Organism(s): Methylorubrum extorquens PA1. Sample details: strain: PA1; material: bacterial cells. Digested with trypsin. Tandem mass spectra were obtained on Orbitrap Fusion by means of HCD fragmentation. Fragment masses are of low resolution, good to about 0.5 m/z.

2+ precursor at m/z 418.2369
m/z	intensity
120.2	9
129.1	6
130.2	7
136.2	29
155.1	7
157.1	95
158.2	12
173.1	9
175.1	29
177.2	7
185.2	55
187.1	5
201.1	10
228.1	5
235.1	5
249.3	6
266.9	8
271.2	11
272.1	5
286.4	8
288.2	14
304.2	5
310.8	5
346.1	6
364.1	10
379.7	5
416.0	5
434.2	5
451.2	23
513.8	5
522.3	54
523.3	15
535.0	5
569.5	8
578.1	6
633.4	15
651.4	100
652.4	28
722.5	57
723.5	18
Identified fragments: 175.1 = y1 +R, 288.2 = y2 +L, 451.2 = y3 +Y, 522.3 = y4 +A, 651.4 = y5 +E, 722.5 = y6 +A, 185.2 = b2 +LA, 271.2 = y2-NH3, 434.2 = y3-NH3, 157.1 = a2, 633.4 = y5-H2O or a6, 136.2 = imm. Y, 523.3 = y4 iso1, 652.4 = y5 iso1, 723.5 = y6 iso1
Candidate: LAEAYLR
Match confidence: very strong, 99%
Other possibilities: none in contention
Modifications: none
Formula: C38H62N10O11
Error: -0.8 ppm
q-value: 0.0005
Source protein: Glutamine synthetase (glnA, A0A1S1P5A7)
Protein's organism: Methylorubrum extorquens
Order taken from the database: none